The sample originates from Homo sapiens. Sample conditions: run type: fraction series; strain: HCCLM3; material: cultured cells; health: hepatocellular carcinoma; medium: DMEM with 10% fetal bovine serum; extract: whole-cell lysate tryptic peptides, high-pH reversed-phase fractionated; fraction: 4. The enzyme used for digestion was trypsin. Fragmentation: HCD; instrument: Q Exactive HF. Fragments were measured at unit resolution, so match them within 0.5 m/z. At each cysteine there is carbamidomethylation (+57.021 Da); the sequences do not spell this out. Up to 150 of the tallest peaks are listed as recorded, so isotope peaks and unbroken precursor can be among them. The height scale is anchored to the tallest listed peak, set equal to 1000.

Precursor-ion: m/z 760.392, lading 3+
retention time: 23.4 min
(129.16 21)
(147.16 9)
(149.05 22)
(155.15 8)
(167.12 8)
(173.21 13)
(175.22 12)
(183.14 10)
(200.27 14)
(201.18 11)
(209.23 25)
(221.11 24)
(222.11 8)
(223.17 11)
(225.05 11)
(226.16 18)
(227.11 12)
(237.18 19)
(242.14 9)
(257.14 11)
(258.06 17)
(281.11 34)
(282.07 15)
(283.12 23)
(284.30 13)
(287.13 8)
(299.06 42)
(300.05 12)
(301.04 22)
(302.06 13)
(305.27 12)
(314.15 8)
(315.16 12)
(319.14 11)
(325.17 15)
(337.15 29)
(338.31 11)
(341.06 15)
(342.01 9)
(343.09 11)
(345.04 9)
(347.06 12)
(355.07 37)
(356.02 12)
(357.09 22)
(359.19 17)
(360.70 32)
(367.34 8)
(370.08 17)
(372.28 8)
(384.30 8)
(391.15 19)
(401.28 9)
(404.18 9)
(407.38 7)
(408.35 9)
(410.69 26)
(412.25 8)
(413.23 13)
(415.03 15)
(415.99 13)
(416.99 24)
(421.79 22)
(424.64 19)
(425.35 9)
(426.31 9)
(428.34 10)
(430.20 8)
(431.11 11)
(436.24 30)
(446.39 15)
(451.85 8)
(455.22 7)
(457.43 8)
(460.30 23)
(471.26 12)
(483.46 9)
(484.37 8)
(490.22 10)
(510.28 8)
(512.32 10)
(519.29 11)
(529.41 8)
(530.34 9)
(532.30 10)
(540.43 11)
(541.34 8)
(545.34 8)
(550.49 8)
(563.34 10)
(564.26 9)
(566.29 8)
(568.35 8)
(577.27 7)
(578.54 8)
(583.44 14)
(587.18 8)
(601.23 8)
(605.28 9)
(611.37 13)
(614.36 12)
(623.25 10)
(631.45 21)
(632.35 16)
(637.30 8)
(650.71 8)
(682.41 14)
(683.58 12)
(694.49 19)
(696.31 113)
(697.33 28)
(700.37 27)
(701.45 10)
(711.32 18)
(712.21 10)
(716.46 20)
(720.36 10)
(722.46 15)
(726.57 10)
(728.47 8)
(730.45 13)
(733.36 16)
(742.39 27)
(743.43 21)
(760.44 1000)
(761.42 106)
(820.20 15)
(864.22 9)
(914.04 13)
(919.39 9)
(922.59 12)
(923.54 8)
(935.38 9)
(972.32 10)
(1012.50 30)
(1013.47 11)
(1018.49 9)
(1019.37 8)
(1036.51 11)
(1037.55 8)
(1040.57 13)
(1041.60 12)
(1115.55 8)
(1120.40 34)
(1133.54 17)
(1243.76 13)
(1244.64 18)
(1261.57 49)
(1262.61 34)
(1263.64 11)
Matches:
1. AQHVFQHAVPQEGKPITNQK plus a sodium ion in place of a proton (+21.982 Da), site not determined (confidence 90%)
From protein: Bleomycin hydrolase (BLMH, Q13867)
Fragment ions: 147.16 [y1], 319.14 [b3-H2O], 337.15 [b3], 436.24 [b4], 490.22 [y4], 631.45 [y11^2], 682.41 [y6-H2O], 700.37 [y6], 701.45 [y6 isotope], 711.32 [b6], 712.21 [b6 isotope], 716.46 [y13^2], 726.57 [b13^2], 919.39 [b8], 922.59 [y16^2], 972.32 [y17^2], 1036.51 [y9], 1037.55 [y9 isotope], 1040.57 [y18^2], 1115.55 [b10], 1243.76 [b11], 1261.57 [y11], 1262.61 [y11 isotope]